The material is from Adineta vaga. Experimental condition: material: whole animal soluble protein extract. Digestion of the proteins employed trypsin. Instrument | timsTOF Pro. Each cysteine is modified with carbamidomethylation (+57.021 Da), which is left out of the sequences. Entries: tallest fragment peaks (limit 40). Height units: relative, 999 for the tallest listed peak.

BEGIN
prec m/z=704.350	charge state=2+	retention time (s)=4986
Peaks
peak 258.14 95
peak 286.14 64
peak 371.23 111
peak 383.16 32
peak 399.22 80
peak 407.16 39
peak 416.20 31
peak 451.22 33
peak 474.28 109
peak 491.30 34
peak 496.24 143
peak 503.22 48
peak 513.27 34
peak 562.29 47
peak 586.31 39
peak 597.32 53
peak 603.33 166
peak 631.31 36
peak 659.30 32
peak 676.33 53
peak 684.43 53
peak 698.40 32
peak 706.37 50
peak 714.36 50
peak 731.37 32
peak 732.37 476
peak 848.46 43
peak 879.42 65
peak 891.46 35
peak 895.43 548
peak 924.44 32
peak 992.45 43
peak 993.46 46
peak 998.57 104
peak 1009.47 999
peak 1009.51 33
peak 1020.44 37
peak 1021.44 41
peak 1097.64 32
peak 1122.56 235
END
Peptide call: N(deam)GLINYEEWIR
Confidence: confident, 98%
PTMs: deamidation on N1
Molecular formula: C64H94N16O20
Calculated mass: 1406.6830 Da
Intensity explained: 78%
Cleavages seen: 6 of 10
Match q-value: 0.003
Residues whose order the peaks leave open: N1-L3, W9-R11
Interpreted peaks:
- y7, 1009.47
- y6, 895.43
- y5, 732.37
- y8, 1122.56
- y4, 603.33
- b5-NH3, 496.24
- a4, 371.23
- y3, 474.28
- a3, 258.14
- b4, 399.22
- b3, 286.14
- b6, 676.33
- y5-H2O, 714.36
- y7-NH3 isotope, 993.46
- y7-NH3, 992.45
- int(NYE), 407.16
- b5, 513.27
- b6-NH3, 659.30